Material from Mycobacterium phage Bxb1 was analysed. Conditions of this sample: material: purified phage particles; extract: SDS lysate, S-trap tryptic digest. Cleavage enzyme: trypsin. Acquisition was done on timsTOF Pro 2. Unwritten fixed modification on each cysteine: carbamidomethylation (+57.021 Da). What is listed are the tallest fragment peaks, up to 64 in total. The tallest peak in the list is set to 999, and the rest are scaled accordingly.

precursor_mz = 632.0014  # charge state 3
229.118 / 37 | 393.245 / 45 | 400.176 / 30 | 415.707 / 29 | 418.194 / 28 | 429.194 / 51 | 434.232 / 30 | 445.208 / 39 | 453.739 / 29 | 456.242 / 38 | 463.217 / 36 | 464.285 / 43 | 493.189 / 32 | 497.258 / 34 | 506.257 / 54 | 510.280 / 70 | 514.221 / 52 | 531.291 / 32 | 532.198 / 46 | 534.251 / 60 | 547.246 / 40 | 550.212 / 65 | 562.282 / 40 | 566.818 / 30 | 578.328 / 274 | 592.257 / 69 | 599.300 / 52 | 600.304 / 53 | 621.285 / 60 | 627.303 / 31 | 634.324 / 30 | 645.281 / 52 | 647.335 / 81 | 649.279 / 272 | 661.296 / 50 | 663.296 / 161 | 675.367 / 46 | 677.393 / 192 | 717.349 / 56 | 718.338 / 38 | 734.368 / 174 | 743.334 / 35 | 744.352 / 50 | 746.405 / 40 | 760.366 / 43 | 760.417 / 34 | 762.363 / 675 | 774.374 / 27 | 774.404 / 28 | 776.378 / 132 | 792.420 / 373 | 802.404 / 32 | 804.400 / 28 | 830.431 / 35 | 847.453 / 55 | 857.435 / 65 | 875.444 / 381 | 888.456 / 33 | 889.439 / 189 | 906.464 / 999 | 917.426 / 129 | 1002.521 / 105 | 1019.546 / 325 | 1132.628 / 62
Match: VEAEYGLLINDVNAFVK
Est. probability: 99%
Other contenders: nothing close
Mods: none
Formula: C87H136N20O27
Precursor error: -3.2 ppm
Share of listed intensity explained: 73%
Backbone bonds with an ion: 12 of 16
From protein: Major capsid protein (14, Q9B0A7)
Residues: 284-300
Measured neutral mass: 1892.982 Da
Residues the ladder does not order: V1-E2, A3-E4, F15-K17
Interpreted peaks:
393.245  y3
464.285  y4
578.328  y5
677.393  y6
792.420  y7
906.464  y8
453.739  y8 2+
1019.546  y9
510.280  y9 2+
1132.628  y10
566.818  y10 2+
229.118  b2
429.194  b4
592.257  b5
649.279  b6
762.363  b7
875.444  b8
774.404  y7-H2O
888.456  y8-H2O
889.439  y8-NH3
1002.521  y9-NH3
744.352  b7-H2O
857.435  b8-H2O
621.285  a6
734.368  a7
847.453  a8
456.242  int(LIND)
463.217  int(EYGL)
493.189  int(EAEY)